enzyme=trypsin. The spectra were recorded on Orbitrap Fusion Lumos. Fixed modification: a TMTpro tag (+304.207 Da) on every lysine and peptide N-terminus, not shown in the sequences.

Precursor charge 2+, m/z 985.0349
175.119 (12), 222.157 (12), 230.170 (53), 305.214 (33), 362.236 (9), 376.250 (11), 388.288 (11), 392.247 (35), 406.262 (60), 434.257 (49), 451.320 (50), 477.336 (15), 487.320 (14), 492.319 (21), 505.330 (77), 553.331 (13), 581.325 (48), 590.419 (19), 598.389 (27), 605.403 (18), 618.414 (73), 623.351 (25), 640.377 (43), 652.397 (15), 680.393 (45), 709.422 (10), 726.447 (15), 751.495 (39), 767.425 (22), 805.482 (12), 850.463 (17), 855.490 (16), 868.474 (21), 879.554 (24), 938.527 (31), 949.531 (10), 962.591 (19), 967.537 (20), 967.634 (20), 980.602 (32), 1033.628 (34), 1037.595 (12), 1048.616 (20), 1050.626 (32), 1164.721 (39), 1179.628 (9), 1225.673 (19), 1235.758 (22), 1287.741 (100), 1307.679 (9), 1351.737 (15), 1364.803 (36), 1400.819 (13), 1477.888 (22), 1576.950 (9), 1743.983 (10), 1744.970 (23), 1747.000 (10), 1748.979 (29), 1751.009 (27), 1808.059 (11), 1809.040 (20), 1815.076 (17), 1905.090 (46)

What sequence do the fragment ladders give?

With a charge of 2+, the precursor at m/z 985.0349 amounts to 1968.055 Da as a neutral molecule.

Take water plus a proton (19.018) as the start and read the y series from the C-terminus:
y1 451.320: +432.302 = K(+304.21)
y2 598.389: +147.069 = F
y3 726.447: +128.058 = Q
y4 855.490: +129.043 = E
Last y ion to MH+: 1113.57 = an unread stretch

From a start of one proton (1.007), the b ions read from the N-terminal end:
b1 434.257: +433.250 = E with the terminal +304.21
b2 581.325: +147.068 = F
b3 680.393: +99.068 = V
b4 767.425: +87.032 = S
b5 868.474: +101.049 = T
b6 967.537: +99.063 = V

The complement of y 855.490 lies 147.04 from b 967.537: M(+15.99)

The spectrum is assigned to EFVSTVM[Oxidation]EQFK, calculated mass 1968.052 Da.

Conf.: very high
Annotated peaks: tag ion (305.214), a1 (406.262), b1 (434.257), y1 (451.320), a2 (553.331), b2 (581.325), y2 (598.389), a3 (652.397), b3 (680.393), y3-NH3 (709.422), y3 (726.447), b4 (767.425), b5-H2O (850.463), y4 (855.490), b5 (868.474), y5-CH4SO (938.527), b6-H2O (949.531), b6 (967.537), y6-CH4SO (1037.595), b8-CH4SO (1179.628), y8-CH4SO (1225.673), b9-CH4SO (1307.679)